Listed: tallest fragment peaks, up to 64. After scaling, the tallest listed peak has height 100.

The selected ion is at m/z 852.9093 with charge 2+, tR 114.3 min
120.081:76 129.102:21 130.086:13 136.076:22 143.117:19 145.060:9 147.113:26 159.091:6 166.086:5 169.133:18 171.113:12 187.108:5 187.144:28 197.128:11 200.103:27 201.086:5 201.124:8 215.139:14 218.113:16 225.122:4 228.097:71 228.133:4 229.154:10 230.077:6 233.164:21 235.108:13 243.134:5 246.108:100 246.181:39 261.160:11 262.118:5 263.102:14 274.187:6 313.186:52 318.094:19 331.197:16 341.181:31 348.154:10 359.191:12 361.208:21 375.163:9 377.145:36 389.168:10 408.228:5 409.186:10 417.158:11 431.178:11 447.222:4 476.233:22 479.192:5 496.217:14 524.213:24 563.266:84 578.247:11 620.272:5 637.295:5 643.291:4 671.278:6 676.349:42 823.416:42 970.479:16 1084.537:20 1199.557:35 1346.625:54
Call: SGTIFDNFFISDDVK, 99%
Formula: C78H113N17O26; Intensity explained: 79%; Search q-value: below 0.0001; From protein: Calreticulin (calr3b, A0A0R4IL29); Organism: Danio rerio; Precursor neutral mass: 1703.804 Da; Order not shown by the fragments: S1-G2
Fragment assignments:
- 246.11: b3
- 563.27: y5
- 120.08: immonium F
- 228.10: b3-H2O
- 1346.63: y11
- 823.42: y7
- 676.35: y6
- 246.18: y2
- 377.15: FDN internal
- 1199.56: y10
- 341.18: b4-H2O
- 187.14: TI-CO internal
- 147.11: y1
- 524.21: FDNF internal
- 476.23: y4
- 361.21: y3
- 233.16: IF-CO internal
- 129.10: y1-H2O
- 1084.54: y9
- 318.09: SDD internal
- 970.48: y8
- 218.11: a3
- 331.20: a4
- 215.14: TI internal
- 263.10: FD internal
- 235.11: FD-CO internal
- 130.09: y1-NH3
- 359.19: b4
- 431.18: ISDD internal
- 261.16: IF internal
- 417.16: SDDV internal
- 197.13: TI-H2O internal
- 409.19: NFF internal
- 229.15: y2-NH3
- 145.06: b2
- 201.12: IS internal
- 230.08: DN internal
- 262.12: NF internal
- 408.23: FFI internal

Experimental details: The sample was sourced from Danio rerio. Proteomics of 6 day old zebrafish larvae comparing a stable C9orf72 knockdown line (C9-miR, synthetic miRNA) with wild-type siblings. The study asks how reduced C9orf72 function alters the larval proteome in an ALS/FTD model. The sample: material: whole larvae; time: 6 days post fertilization. Digestion was done with trypsin. The mass spectrometer used for acquisition was Q Exactive.